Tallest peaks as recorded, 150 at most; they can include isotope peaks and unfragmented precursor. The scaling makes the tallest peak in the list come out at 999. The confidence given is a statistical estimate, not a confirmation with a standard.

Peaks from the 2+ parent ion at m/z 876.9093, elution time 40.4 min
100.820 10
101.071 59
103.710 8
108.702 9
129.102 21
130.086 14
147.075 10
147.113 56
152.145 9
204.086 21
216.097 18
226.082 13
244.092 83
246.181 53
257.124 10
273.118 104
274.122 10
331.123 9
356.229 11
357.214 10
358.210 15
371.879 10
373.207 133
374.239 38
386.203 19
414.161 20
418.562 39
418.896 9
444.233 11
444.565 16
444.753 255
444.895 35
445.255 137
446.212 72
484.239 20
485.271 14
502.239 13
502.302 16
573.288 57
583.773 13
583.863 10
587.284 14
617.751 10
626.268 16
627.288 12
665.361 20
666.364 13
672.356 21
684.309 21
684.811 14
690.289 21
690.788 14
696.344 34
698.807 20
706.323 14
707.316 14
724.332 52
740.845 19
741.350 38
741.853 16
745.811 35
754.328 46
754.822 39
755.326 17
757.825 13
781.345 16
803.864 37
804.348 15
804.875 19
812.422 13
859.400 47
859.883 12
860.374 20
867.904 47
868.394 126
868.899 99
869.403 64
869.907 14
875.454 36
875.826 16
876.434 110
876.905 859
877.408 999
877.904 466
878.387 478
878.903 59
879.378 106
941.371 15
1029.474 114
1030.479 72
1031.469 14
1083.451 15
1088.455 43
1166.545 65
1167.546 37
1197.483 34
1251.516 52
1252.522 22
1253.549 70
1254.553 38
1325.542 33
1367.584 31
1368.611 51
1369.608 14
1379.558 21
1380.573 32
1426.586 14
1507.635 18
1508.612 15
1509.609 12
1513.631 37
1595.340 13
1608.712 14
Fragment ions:
147.113 → y1
246.181 → y2
374.239 → y3
502.302 → y4
665.361 → y5
812.422 → y6
1029.474 → y8
1166.545 → y9
583.773 → y9++
1253.549 → y10
627.288 → y10++
684.309 → y11++
740.845 → y12++
273.118 → b3
386.203 → b4
587.284 → b6
724.332 → b7
781.345 → b8
941.371 → b9
1088.455 → b10
1251.516 → b11
626.268 → b11++
1379.558 → b12
690.289 → b12++
1507.635 → b13
754.328 → b13++
803.864 → b14++
129.102 → y1-H2O
130.086 → y1-NH3
356.229 → y3-H2O
357.214 → y3-NH3
485.271 → y4-NH3
706.323 → b7-H2O
707.316 → b7-NH3
617.751 → b11-NH3++
745.811 → b13-NH3++
358.210 → a4
696.344 → a7
867.904 → parent-H2O++
868.394 → parent-NH3++
876.905 → parent++
257.124 → internal QQ
101.071 → imm Q
274.122 → b3 isotope
666.364 → y5 isotope
684.811 → y11++ isotope
690.788 → b12++ isotope
868.899 → parent-NH3++ isotope
869.403 → parent-NH3++ 2nd isotope
869.907 → parent-NH3++ 3rd isotope
877.408 → parent++ isotope
877.904 → parent++ 2nd isotope
1030.479 → y8 isotope
1167.546 → y9 isotope
1252.522 → b11 isotope
1254.553 → y10 isotope
1380.573 → b12 isotope
Match: SGQLNSHGC[Carbamidomethyl]FYQQVK
ID confidence: 99%
Other contenders: nothing close
Precursor mass error: -0.5 ppm; Share of listed intensity explained: 63%; Bonds covered: 12 of 14; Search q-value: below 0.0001; Protein match: Alpha-2-macroglobulin (A2M, P01023); Taxon: Homo sapiens; Measured neutral mass: 1751.804 Da; Residues the ladder does not order: S1-Q3

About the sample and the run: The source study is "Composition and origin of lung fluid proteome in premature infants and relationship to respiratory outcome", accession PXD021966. Taxon: Homo sapiens. Conditions of this sample: material: tracheal aspirate; clinical group: intubated premature infant with lung injury. The protease used was trypsin. Peptides were fragmented with HCD and the spectra were recorded on Q Exactive.